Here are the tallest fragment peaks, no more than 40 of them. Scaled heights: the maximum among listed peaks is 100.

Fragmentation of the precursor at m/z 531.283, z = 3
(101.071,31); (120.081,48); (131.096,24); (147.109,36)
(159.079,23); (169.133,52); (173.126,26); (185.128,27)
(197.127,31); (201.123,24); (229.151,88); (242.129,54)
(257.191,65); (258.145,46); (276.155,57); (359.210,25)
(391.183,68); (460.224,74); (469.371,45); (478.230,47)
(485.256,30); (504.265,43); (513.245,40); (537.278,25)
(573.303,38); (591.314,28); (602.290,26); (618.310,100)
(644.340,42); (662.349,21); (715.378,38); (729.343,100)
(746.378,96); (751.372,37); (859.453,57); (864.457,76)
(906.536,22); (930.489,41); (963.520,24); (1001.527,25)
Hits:
  TGTFAIAALQNIDEK	99%
Intensity explained: 53%
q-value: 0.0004
Order not shown by the fragments: T1-G2, T3-A5, L9-Q10, E14-K15
Labelled peaks:
(101.071,31) (immonium Q); (120.081,48) (immonium F); (131.096,24) (?); (147.109,36) (?)
(159.079,23) (b2); (169.133,52) (?); (173.126,26) (?); (185.128,27) (int AI)
(197.127,31) (?); (201.123,24) (?); (229.151,88) (?); (242.129,54) (?)
(257.191,65) (?); (258.145,46) (y2-H2O); (276.155,57) (y2); (359.210,25) (?)
(391.183,68) (y3); (460.224,74) (b5-H2O); (469.371,45) (?); (478.230,47) (b5)
(485.256,30) (?); (504.265,43) (y4); (513.245,40) (?); (537.278,25) (?)
(573.303,38) (b6-H2O); (591.314,28) (b6); (602.290,26) (?); (618.310,100) (y5)
(644.340,42) (b7-H2O); (662.349,21) (b7); (715.378,38) (b8-H2O); (729.343,100) (y6-NH3)
(746.378,96) (?); (751.372,37) (?); (859.453,57) (y7); (864.457,76) (?)
(906.536,22) (?); (930.489,41) (y8); (963.520,24) (?); (1001.527,25) (y9)

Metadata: enzyme=trypsin.